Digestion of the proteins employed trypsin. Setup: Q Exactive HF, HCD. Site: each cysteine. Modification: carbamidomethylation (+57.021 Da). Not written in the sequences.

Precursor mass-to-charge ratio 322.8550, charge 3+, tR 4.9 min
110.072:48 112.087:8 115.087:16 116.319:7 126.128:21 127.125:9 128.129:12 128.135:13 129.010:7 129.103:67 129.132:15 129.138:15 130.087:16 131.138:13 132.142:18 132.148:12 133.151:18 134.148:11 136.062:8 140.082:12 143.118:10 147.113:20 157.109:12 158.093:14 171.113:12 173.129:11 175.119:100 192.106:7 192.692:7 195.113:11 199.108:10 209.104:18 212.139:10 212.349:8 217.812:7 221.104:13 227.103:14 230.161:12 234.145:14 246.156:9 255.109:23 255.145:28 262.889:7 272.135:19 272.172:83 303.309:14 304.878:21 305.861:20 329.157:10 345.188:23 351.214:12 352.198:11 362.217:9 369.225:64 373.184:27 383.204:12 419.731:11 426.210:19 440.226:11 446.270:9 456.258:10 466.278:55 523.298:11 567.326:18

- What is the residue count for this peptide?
  8 amino acid residues.

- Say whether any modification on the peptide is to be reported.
  No, none to report.

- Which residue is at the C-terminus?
  R, that is, arginine.

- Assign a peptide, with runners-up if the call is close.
  KDRTPPPR, 0.99

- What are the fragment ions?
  {"imm. R-NH3": 112.087, "y1-H2O": 157.109, "y1-NH3": 158.093, "y1": 175.119, "b3-NH3 2+": 192.106, "b2-NH3": 227.103, "y2-NH3": 255.145, "y2": 272.172, "y3-H2O": 351.214, "y3-NH3": 352.198, "y6 2+": 362.217, "y3": 369.225, "internal DRT": 373.184, "b3-NH3": 383.204, "y7 2+": 419.731, "y4": 466.278, "y5": 567.326}

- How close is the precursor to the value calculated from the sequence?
  Computed m/z 322.8542, giving +2.6 ppm error.

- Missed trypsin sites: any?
  2, after K1 and R3.

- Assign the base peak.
  mz=175.119; ion=y1; description=the last residue (R), charge 1+